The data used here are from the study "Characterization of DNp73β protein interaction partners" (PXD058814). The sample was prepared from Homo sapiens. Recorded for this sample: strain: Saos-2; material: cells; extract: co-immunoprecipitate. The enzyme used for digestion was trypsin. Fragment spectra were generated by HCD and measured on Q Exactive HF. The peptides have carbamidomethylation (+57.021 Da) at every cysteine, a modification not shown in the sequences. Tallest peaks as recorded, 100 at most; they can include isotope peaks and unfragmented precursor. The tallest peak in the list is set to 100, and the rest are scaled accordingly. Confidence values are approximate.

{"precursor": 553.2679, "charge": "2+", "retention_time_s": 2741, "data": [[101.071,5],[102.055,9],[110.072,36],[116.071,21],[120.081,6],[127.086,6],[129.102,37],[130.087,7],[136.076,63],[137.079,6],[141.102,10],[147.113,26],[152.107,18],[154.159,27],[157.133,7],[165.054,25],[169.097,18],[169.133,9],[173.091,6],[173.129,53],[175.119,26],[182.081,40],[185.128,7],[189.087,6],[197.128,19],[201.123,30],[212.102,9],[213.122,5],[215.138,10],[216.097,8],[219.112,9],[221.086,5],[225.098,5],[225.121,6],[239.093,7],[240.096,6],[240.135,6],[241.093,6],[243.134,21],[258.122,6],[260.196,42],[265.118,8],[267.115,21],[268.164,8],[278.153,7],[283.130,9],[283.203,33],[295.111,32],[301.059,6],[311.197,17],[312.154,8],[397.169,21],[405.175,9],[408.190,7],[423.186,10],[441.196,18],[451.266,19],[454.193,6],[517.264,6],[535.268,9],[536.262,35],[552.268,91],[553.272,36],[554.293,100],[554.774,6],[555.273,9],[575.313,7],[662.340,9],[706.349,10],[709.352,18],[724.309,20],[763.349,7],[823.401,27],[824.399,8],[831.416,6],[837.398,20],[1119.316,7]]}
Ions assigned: 182.081 -> y1, 283.130 -> y2, 397.169 -> y3, 454.193 -> y4, 201.123 -> b2, 451.266 -> b4, 709.352 -> b7, 823.401 -> b8, 265.118 -> y2-H2O, 173.129 -> a2, 110.072 -> H immonium, 136.076 -> Y immonium, 137.079 -> Y immonium M+1, 824.399 -> b8 M+1
Leading candidate: SLLHSNGNTY
ID confidence: very high
PTMs: none | Calculated mass: 1104.5200 Da | Explained intensity: 26% | Peptide ends: one end was not made by the enzyme | Residues whose order the peaks leave open: S1-L2, L3-H4, S5-N6